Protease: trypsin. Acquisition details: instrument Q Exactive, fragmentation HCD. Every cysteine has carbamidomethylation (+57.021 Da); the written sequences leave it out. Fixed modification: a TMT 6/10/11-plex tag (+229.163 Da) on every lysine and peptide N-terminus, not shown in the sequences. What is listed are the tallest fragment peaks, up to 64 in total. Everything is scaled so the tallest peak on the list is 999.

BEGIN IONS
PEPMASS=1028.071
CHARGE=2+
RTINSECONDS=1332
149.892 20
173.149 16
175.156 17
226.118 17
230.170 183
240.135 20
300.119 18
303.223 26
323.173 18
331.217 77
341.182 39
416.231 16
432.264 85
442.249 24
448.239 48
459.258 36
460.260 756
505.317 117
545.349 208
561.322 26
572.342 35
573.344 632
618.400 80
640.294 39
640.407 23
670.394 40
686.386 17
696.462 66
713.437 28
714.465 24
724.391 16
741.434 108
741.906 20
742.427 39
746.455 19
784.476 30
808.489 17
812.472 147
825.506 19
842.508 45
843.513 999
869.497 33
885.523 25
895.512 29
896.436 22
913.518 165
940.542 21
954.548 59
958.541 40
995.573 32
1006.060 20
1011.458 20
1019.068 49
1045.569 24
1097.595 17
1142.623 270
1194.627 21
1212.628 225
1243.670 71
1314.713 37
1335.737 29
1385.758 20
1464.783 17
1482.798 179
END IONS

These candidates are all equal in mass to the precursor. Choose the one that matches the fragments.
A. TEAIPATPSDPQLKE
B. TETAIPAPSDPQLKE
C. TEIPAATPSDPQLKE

Answer: C, TEIPAATPSDPQLKE. b and y ions matched: 17 for A, 13 for B and 21 for C.

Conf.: 99%
Fragment matches: internal PQ = 226.12; intact tag = 230.17; internal PAA = 240.14; internal PSD = 300.12; a1+ = 303.22; b1+ = 331.22; internal PAAT = 341.18; a2+ = 432.26; b2-H2O+ = 442.25; b2+ = 460.26; y2+ = 505.32; a3+ = 545.35; b3+ = 573.34; y3+ = 618.40; b4+ = 670.39; internal PQLK = 696.46; a5+ = 713.44; b5+ = 741.43; y12++ = 741.91; y4+ = 746.46; a6+ = 784.48; b6+ = 812.47; y5-H2O+ = 825.51; y5+ = 843.51; a7+ = 885.52; b7-H2O+ = 895.51; b7+ = 913.52; b14++ = 954.55; y6+ = 958.54; prec-H2O++ = 1019.07; y7+ = 1045.57; b9+ = 1097.60; y8+ = 1142.62; b10-H2O+ = 1194.63; b10+ = 1212.63; y9+ = 1243.67; y10+ = 1314.71; y12-H2O+ = 1464.78; y12+ = 1482.80